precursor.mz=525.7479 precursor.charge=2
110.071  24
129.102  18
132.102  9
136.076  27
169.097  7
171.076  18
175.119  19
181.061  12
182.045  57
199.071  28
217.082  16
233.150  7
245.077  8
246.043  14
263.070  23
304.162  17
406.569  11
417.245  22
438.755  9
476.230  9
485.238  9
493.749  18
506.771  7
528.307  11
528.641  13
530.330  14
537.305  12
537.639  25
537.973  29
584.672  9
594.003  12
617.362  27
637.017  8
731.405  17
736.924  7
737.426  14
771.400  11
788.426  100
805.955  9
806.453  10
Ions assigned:
- 175.12: y1 +R
- 304.16: y2 +E
- 417.25: y3 +I
- 530.33: y4 +L
- 617.36: y5 +S
- 731.41: y6 +N
- 788.43: y7 +G
- 263.07: b2 +DM(ox)
- 771.40: y7-NH3
- 199.07: b2-CH4SO
- 493.75: precursor-CH4SO²⁺
Match: DM(ox)GNSLIER
Conf.: high
PTMs: oxidation on M2
Error: +0.1 ppm
Explained intensity: 41%
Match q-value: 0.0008
Protein: Spectrin alpha chain, non-erythrocytic 1 (SPTAN1, Q13813)
Precursor neutral mass: 1049.481 Da
Stretches of unproven order: D1-M2

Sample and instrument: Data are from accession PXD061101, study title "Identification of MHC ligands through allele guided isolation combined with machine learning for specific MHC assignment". The sample analysed here came from Homo sapiens. Conditions of this sample: strain: LP-1; material: cell line MHC class I immunopeptides; extract: 50% acetonitrile C18 elution. Data were acquired on peptides that had not been treated with a protease. Recorded with HCD fragmentation (instrument: Q Exactive).